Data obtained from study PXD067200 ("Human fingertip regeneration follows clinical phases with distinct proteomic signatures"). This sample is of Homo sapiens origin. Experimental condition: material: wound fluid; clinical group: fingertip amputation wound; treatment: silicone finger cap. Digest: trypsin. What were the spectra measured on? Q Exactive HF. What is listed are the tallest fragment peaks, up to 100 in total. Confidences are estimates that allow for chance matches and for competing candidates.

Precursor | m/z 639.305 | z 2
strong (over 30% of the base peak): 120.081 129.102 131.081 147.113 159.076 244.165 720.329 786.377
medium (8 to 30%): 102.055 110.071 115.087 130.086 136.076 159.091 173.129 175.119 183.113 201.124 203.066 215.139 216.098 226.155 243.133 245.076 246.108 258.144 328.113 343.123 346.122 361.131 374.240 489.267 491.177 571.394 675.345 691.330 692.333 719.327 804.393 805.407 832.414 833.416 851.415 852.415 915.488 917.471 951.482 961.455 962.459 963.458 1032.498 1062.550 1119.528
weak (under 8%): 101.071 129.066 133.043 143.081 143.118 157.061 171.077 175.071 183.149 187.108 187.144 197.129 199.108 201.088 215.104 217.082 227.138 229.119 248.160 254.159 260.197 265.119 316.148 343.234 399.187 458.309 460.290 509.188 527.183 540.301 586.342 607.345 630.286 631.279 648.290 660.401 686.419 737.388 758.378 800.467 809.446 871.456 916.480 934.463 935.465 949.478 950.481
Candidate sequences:
- SASDLT[Formyl]WDNLK (probable, 90%)
Modified residues: formylation on T6
Elemental formula: C55H84N14O21
Matched intensity: 38%
Backbone bonds with an ion: 9 of 10
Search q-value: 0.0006
From protein: Serotransferrin (TF, P02787)
Taxon: Homo sapiens
Residues the ladder does not order: S1-A2
Fragment ions:
y1 147.113
y2 260.197
y3 374.240
y4 489.267
y5 675.345
y6 804.393
y7 917.471
y8 1032.498
y9 1119.528
b2 159.076
b3 246.108
b4 361.131
y1-H2O 129.102
y1-NH3 130.086
y6-H2O 786.377
b4-H2O 343.123
a2 131.081
internal-SDL 316.148
W immonium 159.091